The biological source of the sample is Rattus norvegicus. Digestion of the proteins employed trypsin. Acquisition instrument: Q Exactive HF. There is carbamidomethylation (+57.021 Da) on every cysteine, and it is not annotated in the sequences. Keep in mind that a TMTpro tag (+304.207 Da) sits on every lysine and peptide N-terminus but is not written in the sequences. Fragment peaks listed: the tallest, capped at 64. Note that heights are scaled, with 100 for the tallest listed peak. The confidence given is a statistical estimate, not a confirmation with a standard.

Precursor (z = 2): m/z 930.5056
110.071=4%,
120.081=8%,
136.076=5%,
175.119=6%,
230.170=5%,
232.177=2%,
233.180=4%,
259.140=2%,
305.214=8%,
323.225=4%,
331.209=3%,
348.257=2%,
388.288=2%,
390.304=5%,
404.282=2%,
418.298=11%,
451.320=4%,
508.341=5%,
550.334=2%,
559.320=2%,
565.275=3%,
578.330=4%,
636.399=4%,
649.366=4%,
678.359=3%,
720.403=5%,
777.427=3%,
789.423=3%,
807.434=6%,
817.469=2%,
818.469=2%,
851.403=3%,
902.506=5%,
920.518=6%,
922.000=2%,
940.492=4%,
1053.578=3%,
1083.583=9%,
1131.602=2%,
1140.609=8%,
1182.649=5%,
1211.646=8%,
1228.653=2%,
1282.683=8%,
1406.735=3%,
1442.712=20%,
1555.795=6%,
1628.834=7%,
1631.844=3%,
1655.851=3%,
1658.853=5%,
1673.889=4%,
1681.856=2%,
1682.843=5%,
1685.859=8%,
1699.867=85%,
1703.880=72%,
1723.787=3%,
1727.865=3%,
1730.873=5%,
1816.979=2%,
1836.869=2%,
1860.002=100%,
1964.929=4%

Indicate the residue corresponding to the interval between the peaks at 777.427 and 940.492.
Spacing 163.065 -> tyrosine (Y), residue mass 163.063.

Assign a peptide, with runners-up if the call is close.
LCAASLYVLGTMTR
P(correct): 99%

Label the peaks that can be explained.
1860.002 -> p; 1442.712 -> y13; 418.298 -> b1; 1083.583 -> b7; 305.214 -> cleaved tag; 1140.609 -> y10; 1211.646 -> y11; 1282.683 -> y12; 920.518 -> b6; 175.119 -> y1; 807.434 -> b5; 902.506 -> b6-H2O; 390.304 -> a1; 136.076 -> imm Y; 1182.649 -> b8; 720.403 -> b4; 578.330 -> b2; 940.492 -> y8; 649.366 -> b3; 789.423 -> b5-H2O; 1053.578 -> y9; 678.359 -> y6; 777.427 -> y7; 565.275 -> y5; 922.000 -> p-NH3^2; 259.140 -> y2-NH3; 550.334 -> a2

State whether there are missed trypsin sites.
Missed sites: 0.

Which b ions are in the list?
b1, b2, b3, b4, b5, b6, b7 and b8.

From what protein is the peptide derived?
Mitochondrial fission process protein 1 (Mtfp1, A0ABK0M5K9), residues 113 to 126.

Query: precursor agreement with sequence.
The computed m/z is 930.5058; the error is therefore -0.2 ppm.